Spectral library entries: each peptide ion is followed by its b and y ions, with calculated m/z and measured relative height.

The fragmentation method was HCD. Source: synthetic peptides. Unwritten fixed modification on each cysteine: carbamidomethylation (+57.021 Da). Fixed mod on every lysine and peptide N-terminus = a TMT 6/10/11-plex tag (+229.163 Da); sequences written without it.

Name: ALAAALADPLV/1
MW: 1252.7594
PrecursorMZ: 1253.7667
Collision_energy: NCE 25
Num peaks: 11
301.207 2 b1
328.223 2 y3
414.291 4 b2
485.328 6 b3
556.366 9 b4
627.403 17 b5
740.487 24 b6
811.524 26 b7
926.551 100 b8
1023.604 2 b9
1136.688 7 b10

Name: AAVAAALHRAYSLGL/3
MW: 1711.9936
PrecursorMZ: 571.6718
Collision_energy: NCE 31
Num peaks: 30
132.102 34 y1
189.123 69 y2
301.207 3 b1
302.207 8 y3
372.244 6 b2
389.239 4 y4
458.754 13 y8²⁺
467.787 6 b8²⁺
515.296 7 y9²⁺
542.350 30 b4
545.838 20 b9²⁺
550.814 3 y10²⁺
552.303 1 y5
581.356 19 b10²⁺
586.333 3 y11²⁺
613.387 37 b5
621.851 1 y12²⁺
662.888 45 b11²⁺
671.385 2 y13²⁺
684.424 50 b6
706.404 100 b12²⁺
706.904 80 y14²⁺
762.946 67 b13²⁺
779.441 15 y7
791.457 69 b14²⁺
797.508 12 b7
916.500 28 y8
1029.584 8 y9
1100.621 4 y10
1171.658 1 y11

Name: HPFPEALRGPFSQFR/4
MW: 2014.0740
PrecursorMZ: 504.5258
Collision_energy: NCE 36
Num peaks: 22
175.119 7 y1
184.118 4 b1²⁺
232.645 4 b2²⁺
306.179 2 b3²⁺
322.187 1 y2
367.229 71 b1
450.246 1 y3
464.282 5 b2
468.918 9 y12³⁺
497.764 1 y8²⁺
537.278 2 y4
550.291 1 y14³⁺
554.307 3 y9²⁺
589.825 44 y10²⁺
611.350 10 b3
654.346 29 y11²⁺
684.346 1 y5
702.873 100 y12²⁺
776.407 5 y13²⁺
781.399 4 y6
824.933 1 y14²⁺
838.421 10 y7